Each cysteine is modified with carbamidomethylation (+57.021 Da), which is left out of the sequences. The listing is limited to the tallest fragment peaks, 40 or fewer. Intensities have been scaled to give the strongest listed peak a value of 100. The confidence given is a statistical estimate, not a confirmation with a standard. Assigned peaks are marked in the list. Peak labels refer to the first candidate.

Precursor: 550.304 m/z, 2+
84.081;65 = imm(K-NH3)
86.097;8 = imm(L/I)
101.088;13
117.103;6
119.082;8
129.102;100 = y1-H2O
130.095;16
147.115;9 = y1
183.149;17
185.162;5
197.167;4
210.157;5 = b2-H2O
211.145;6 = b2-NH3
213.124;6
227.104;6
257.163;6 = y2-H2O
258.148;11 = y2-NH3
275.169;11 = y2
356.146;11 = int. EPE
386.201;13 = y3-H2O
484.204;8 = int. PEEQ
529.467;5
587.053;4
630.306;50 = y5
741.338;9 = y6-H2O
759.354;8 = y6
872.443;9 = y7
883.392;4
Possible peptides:
1. KVIEPEEQK (confidence 99%)
Mods: none | Chemical formula: C48H82N12O17 | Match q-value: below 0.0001 | Taxon: Streptococcus pneumoniae | Neutral mass: 1098.593 Da | Residues the ladder does not order: K1-V2, P5-E7

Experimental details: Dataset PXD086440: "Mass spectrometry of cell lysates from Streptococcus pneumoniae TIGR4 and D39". The study covers Streptococcus pneumoniae TIGR4 and Streptococcus pneumoniae D39. For digestion, trypsin was used. Instrument of acquisition: Q Exactive HF.